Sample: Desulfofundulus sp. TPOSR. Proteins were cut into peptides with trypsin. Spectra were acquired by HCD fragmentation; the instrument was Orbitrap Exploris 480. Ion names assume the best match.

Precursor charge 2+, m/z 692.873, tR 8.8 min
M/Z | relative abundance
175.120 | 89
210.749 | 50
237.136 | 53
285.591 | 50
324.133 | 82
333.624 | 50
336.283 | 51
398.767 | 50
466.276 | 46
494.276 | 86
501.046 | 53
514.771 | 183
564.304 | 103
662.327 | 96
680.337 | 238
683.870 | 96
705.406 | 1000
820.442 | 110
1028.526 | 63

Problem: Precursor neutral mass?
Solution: 1383.731 Da, obtained as 2 × (m/z − 1.00728).

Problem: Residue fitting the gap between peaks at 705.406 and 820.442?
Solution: The residue mass of aspartate (D) is 115.027, which matches the gap of 115.036.

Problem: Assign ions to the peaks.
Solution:
  175.120 y1 +R
  705.406 y7
  820.442 y8 +D
  1028.526 y10 +HA
  514.771 y10^2
  564.304 y11^2 +V
  494.276 b4
  680.337 b6 +AD
  662.327 b6-H2O
  466.276 a4
  683.870 parent-H2O^2
  237.136 int VH
  324.133 int HAD

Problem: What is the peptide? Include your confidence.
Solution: EKVHADPPPAAPR
Match confidence: almost certain, 99%

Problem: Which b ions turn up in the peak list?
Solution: b4 and b6.

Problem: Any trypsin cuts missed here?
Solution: 1, namely after K2.

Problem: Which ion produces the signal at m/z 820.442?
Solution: What appears at m/z 820.442 is y8, namely the last 8 residues (DPPPAAPR), charge 1+.